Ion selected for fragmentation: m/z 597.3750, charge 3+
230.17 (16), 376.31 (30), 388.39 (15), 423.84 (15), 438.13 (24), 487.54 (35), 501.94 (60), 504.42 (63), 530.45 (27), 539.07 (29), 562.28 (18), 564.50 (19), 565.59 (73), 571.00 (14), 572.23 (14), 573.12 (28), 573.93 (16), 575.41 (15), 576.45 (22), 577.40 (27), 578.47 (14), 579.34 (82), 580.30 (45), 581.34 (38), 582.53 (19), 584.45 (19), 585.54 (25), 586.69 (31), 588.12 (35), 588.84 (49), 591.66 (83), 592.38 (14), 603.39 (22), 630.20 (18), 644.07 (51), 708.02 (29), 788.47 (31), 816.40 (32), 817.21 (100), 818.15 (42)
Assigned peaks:
376.31 y1
388.39 b3(2+)
438.13 b4(2+)
501.94 b5(2+)
504.42 y2
530.45 b6(2+)
585.54 b7-H2O(2+) or y3-H2O
591.66 precursor-H2O(3+)
603.39 y3
644.07 b8(2+)
708.02 b9(2+)
788.47 y5
Suggested sequence: (tmt)-K(tmt)TSVQGQVQK(tmt) (firm)
Modifications: a TMT 6/10/11-plex tag on the N-terminus, a TMT 6/10/11-plex tag on K1 and a TMT 6/10/11-plex tag on K10; Molecular formula: C70[13C]12H143N18[15N]3O22; Theoretical neutral mass: 1789.1030 Da; Precursor error: +0.1 ppm; Matched intensity: 34%; Bond coverage: 7 of 9; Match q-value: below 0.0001; Protein: BMP-2-inducible protein kinase (BMP2K, Q9NSY1); Location: 726-735; Protein's organism: Homo sapiens; Precursor neutral mass: 1789.103 Da

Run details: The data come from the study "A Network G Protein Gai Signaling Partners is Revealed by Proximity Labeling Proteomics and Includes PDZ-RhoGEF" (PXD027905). The origin of the sample is Homo sapiens. Cleaved with trypsin. Instrument: Orbitrap Fusion (fragmentation by CID). Fragment masses are of low resolution, good to about 0.5 m/z.